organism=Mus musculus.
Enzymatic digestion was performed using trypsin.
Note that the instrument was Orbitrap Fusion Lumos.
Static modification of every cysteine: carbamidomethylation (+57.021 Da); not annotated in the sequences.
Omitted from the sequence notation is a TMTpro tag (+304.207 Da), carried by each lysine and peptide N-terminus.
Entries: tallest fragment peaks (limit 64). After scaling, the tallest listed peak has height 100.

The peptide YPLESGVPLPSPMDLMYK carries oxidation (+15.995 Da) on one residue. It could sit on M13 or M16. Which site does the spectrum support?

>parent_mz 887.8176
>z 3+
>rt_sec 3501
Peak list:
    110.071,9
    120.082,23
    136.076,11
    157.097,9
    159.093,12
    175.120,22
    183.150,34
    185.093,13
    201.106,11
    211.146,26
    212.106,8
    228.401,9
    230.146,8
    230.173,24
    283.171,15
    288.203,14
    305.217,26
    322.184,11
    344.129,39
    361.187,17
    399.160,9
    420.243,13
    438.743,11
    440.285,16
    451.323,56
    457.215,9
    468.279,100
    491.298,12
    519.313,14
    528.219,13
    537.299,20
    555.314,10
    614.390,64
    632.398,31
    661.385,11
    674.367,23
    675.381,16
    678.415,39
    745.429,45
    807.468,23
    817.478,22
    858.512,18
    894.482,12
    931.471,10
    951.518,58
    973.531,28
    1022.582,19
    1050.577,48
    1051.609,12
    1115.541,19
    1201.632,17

The modification resides on M13; written in full, YPLESGVPLPSPM[Oxidation]DLMYK. There is a fit between y3 at 745.429, y4 at 858.512 and y5 at 973.531 and M13, and none between y3 at 745.429, y4 at 858.512 and y5 at 973.531 and M16.

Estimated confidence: 0.98
What each peak is:
136.076	imm. Y
157.097	int. GV
183.150	int. PL-CO
185.093	int. PS
211.146	int. PL
305.217	tag ion
440.285	a1
451.323	y1
468.279	b1
614.390	y2
678.415	b3
745.429	y3
807.468	b4
858.512	y4
894.482	b5
951.518	b6
973.531	y5
1022.582	a7
1050.577	b7